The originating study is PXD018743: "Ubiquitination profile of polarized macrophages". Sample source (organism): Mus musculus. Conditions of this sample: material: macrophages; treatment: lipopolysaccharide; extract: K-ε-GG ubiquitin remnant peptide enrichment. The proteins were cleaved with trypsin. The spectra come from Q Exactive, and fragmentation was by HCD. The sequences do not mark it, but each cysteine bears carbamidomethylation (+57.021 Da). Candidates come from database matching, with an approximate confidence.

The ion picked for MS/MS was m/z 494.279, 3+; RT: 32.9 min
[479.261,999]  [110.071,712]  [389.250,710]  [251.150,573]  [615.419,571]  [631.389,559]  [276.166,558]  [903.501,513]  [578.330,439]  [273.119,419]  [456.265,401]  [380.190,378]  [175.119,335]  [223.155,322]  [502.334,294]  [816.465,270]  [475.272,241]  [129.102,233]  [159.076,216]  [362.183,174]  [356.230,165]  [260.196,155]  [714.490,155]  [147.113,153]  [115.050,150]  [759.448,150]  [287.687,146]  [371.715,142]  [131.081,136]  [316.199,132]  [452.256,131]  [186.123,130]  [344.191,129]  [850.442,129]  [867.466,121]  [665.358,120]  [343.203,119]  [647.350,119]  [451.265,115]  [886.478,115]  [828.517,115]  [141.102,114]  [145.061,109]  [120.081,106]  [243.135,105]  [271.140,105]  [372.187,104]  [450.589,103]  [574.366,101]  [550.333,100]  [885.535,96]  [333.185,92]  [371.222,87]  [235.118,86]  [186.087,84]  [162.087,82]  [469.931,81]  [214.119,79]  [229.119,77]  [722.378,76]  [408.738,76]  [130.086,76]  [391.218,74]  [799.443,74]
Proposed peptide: HLEVVSGQK[GG]LTR (99%)
Mods: a diglycine remnant of ubiquitin on K9 | Chemical formula: C63H109N21O20 | Monoisotopic mass: 1479.8158 Da | Intensity explained: 68% | Cleavages seen: 10 of 11 | Protein: Protein CIP2A (Cip2a, Q8BWY9) | Residues: 32-43 | Protein's organism: Mus musculus | Observed mass: 1479.815 Da
Peak assignments:
110.071,immonium H
145.061,internal-SG
175.119,y1
186.087,internal-GQ
186.123,y3-H2O 2+
223.155,a2
229.119,internal-EV
243.135,internal-LE
251.150,b2
273.119,internal-SGQ
276.166,y2
316.199,y4 2+
333.185,b6 2+
356.230,internal-K[GG]L
362.183,b3-H2O
371.222,y5-H2O 2+
371.715,y5-NH3 2+
372.187,internal-VSGQ
380.190,b3
389.250,y3
408.738,y6 2+
451.265,a4
452.256,y7 2+
479.261,b4
550.333,a5
578.330,b5
631.389,y4
647.350,b6-H2O
665.358,b6
722.378,b7
759.448,y5
799.443,y6-NH3
816.465,y6
850.442,b8
886.478,y7-NH3
903.501,y7